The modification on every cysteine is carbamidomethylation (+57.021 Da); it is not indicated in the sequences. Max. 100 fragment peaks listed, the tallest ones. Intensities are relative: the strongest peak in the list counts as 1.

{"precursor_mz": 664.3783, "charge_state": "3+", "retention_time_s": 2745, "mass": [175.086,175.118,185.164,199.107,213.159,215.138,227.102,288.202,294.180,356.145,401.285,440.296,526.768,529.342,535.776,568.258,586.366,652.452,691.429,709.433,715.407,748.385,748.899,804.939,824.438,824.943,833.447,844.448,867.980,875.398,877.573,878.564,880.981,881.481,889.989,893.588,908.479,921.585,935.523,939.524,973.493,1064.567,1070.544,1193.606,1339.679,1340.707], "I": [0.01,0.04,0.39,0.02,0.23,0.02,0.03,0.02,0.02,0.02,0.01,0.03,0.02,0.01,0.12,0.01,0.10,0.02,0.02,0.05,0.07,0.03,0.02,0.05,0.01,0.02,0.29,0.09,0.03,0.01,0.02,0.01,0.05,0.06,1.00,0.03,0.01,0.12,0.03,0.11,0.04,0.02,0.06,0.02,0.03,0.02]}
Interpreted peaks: {"175.118": "y1 +R", "288.202": "y2 +I", "401.285": "y3 +I", "529.342": "y4 +Q", "586.366": "y5 +G", "715.407": "y6 +E", "844.448": "y7 +E", "973.493": "y8 +E", "1070.544": "y9 +P", "535.776": "y9²⁺", "1339.679": "y12 +PAT", "804.939": "y14²⁺ +LR", "833.447": "y15²⁺ +G", "889.989": "y16²⁺ +L", "939.524": "y17²⁺ +V", "213.159": "b2 +IV", "652.452": "b6", "921.585": "b9 +PAT", "526.768": "y9-H2O²⁺", "824.438": "y15-H2O²⁺", "880.981": "y16-H2O²⁺", "881.481": "y16-NH3²⁺", "185.164": "a2", "893.588": "a9", "199.107": "internal TP", "227.102": "internal PE", "356.145": "internal PEE", "440.296": "internal LGLR", "824.943": "y15-H2O²⁺ iso1"}
Top hit: IVLGLRPATPEEEGQIIR [firm]
PTMs: none
Formula: C88H151N25O27
Error: -4.0 ppm
Bonds covered: 14 of 17
From protein: Ubiquitin carboxyl-terminal hydrolase 32 (USP32, Q8NFA0)
Organism: Homo sapiens
Measured neutral mass: 1990.113 Da

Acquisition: This sample is of Homo sapiens origin. Fragmentation | HCD.